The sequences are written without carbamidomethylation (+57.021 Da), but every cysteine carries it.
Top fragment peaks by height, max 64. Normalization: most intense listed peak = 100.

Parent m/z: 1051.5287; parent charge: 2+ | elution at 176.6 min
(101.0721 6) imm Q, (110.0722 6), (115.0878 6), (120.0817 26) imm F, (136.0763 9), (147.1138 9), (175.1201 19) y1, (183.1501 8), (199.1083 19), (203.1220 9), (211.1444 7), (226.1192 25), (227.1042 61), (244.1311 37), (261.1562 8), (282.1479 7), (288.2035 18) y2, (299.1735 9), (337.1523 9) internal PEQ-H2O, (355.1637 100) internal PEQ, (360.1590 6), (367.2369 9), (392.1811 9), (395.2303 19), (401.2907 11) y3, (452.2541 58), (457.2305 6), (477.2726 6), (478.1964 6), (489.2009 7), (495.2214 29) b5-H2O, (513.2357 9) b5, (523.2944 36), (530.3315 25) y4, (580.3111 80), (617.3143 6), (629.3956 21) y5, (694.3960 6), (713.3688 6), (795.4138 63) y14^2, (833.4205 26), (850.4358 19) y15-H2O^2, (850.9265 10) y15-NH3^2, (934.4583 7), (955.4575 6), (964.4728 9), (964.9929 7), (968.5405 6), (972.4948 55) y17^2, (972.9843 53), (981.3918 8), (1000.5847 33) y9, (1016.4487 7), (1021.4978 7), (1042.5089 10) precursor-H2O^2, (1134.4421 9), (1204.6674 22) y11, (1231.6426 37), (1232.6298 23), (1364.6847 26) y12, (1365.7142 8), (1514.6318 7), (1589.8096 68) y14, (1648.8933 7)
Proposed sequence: GTPEQPQCGFSNAVVQ[Deamidated]ILR
Estimated probability: 0.99
Modifications: deamidation on Q16
Molecular formula: C90H144N26O30S
Theoretical neutral mass: 2101.0262 Da
Precursor error: +7.9 ppm
Intensity explained: 45%
Taxon: Homo sapiens
Precursor neutral mass: 2101.043 Da
Order taken from the database: G1-T2, P3-Q5, P6-Q7, G9-F10, S11-V14

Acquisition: The sample is from Homo sapiens. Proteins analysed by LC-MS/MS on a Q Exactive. Recorded for this sample: method: Q Exactive, LC-MS/MS. Enzyme used for proteolysis: trypsin. The fragments were produced by HCD.